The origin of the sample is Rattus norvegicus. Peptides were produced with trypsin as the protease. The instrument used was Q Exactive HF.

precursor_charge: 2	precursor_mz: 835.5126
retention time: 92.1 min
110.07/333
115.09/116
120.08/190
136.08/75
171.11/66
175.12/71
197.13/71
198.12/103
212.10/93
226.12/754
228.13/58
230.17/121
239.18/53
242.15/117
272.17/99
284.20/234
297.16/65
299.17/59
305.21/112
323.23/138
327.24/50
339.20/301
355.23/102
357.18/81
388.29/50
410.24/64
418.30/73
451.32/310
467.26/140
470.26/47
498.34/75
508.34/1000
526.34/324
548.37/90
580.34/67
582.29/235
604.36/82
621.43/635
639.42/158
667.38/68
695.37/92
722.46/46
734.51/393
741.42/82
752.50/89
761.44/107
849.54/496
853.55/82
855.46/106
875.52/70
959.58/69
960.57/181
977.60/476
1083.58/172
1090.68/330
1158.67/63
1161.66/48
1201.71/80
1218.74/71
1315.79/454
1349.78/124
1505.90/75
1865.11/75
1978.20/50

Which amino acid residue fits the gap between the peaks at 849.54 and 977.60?
gap=128.06; residue=glutamine (Q); residue mass=128.06

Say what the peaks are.
508.34 (y2), 226.12 (int PQ), 621.43 (y3), 849.54 (y5), 977.60 (y6), 1315.79 (y9), 734.51 (y4), 1090.68 (y7), 451.32 (y1), 339.20 (int PQI), 582.29 (int PQIQD), 284.20 (b3), 960.57 (y6-17), 467.26 (int PQIQ), 242.15 (int QI), 305.21 (cleaved tag), 198.12 (int PQ-28), 355.23 (b4), 695.37 (int PQIQDL), 357.18 (int IQD), 1218.74 (y8), 959.58 (y6-18), 580.34 (b6), 171.11 (b2), 297.16 (int APQ), 410.24 (int IAPQ), 327.24 (a4), 470.26 (int IQDL)

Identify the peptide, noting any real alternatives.
1. LGIAPQIQDLLGK(+304.21) [99%]